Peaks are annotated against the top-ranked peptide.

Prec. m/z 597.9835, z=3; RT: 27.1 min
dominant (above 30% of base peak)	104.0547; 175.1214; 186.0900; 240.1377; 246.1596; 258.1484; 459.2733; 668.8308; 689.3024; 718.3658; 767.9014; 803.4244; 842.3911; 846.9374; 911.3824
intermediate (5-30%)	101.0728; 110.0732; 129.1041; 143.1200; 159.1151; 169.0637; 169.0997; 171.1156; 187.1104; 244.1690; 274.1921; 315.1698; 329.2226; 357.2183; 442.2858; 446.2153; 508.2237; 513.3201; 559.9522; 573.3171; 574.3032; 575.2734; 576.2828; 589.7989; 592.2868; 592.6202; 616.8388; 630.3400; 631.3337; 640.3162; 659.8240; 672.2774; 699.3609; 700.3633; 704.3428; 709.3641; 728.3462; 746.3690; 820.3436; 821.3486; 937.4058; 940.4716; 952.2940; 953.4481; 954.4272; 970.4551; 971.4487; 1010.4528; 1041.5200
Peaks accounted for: 175.1214 y1 +R, 246.1596 y2 +A, 576.2828 y5 +TND, 704.3428 y6 +Q, 940.4716 y8 +HV, 1041.5200 y9 +T, 589.7989 y10++ +H, 640.3162 y11++ +T, 668.8308 y12++ +G, 718.3658 y13++ +V, 767.9014 y14++ +V, 846.9374 y16++ +SA, 187.1104 b2 +VS, 258.1484 b3 +A, 357.2183 b4 +V, 659.8240 y12-H2O++, 709.3641 y13-H2O++, 169.0997 b2-H2O, 240.1377 b3-H2O, 159.1151 a2, 329.2226 a4, 143.1200 internal AV-CO, 171.1156 internal AV, 101.0728 Q immonium, 110.0732 H immonium
Peptide candidates: {"VSAVVGTHTHVQTNDAR": "confident"}
Elemental formula: C74H122N26O26 | Calculated mass: 1790.9024 Da | Mass error: +14.7 ppm | Share of listed intensity explained: 50% | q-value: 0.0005

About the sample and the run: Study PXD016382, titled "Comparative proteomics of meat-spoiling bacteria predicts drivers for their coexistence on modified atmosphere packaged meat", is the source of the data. Digestion was done with trypsin. Instrument: Q Exactive HF-X, HCD.